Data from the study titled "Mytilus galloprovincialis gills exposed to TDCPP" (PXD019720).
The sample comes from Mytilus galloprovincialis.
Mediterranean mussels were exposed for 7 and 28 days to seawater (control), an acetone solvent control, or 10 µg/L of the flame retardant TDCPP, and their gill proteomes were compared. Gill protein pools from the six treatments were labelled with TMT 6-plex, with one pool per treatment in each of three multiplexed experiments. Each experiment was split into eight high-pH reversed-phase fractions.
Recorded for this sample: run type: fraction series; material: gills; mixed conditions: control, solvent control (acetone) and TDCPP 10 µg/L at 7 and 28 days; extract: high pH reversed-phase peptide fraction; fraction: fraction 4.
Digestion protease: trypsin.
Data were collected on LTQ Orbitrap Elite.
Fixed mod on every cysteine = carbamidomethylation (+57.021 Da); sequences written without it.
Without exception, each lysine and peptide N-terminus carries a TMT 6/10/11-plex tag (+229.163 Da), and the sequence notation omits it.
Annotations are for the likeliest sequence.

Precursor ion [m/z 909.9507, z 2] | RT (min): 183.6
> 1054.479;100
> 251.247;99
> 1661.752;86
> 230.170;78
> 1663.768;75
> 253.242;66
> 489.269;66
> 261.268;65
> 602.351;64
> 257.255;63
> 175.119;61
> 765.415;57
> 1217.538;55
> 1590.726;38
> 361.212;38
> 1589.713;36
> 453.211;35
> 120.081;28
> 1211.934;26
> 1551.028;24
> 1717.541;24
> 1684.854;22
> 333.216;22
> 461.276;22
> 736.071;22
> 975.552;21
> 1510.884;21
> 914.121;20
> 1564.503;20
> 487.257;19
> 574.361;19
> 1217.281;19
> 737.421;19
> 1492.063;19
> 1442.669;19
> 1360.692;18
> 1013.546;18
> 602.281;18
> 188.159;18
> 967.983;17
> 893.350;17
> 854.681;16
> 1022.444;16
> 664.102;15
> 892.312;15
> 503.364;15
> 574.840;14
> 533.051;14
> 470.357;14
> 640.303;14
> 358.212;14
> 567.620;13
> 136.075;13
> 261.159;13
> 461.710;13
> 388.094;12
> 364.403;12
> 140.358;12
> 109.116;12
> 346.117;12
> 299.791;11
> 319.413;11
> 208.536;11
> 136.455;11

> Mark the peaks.
  175.119 y1
  453.211 y3
  1054.479 y8
  1217.538 y9
  361.212 b1
  489.269 b2
  602.351 b3
  765.415 b4
  975.552 b6
  333.216 a1
  461.276 a2
  574.361 a3
  737.421 a4
  358.212 PLF internal
  487.257 PLFE internal
  602.281 PLFED internal
  120.081 immonium F
  136.075 immonium Y
  230.170 tag ion

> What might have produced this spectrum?
MQLYPLFEDYDR (very strong)

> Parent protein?
Uncharacterized protein (MGAL_10B048345, A0A8B6EE40), residues 1044 to 1055.

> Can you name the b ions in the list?
b1, b2, b3, b4 and b6.

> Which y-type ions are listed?
y1, y3, y8 and y9.

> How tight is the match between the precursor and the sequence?
With a calculated m/z of 909.9503, the error comes to +0.4 ppm.